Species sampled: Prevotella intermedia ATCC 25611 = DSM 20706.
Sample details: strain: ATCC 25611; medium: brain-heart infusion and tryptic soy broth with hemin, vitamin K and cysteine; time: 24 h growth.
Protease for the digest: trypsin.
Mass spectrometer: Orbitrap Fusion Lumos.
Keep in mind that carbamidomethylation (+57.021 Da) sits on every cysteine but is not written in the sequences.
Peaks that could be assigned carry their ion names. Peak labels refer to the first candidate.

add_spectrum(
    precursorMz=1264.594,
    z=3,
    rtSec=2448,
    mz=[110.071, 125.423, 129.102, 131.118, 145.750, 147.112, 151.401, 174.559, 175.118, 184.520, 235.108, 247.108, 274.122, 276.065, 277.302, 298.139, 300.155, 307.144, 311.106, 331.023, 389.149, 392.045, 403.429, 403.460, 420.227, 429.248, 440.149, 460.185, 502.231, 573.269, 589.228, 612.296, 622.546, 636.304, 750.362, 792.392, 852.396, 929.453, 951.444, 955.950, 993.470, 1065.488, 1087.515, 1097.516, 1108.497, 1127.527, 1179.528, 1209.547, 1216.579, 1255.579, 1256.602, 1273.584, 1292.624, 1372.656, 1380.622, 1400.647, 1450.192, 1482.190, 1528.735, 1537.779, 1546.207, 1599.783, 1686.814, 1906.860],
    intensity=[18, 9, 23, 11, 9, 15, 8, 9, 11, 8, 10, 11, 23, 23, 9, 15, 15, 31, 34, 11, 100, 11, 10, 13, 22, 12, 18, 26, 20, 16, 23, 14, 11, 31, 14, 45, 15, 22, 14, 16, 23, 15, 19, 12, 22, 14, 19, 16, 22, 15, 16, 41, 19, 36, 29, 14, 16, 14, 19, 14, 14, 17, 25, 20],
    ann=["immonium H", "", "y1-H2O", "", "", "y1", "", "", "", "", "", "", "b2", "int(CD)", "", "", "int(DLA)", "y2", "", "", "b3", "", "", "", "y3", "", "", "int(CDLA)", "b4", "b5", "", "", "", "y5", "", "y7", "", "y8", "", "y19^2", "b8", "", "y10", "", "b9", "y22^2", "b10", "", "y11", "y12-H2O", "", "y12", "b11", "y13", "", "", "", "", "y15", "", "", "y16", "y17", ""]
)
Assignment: ICDLAEKYDALVM(ox)VDESHSAGVVGETGHGVSELCK (near certain)
Mods: oxidation on M13 | Calculated mass: 3790.7488 Da | Bond coverage: 23 of 34 | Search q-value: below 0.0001 | Species: Prevotella intermedia | Residues the ladder does not order: I1-C2, E6-Y8, V12-M13, V14-E16, S17-H18, G21-V22, T26-G27, G29-V30, S31-E32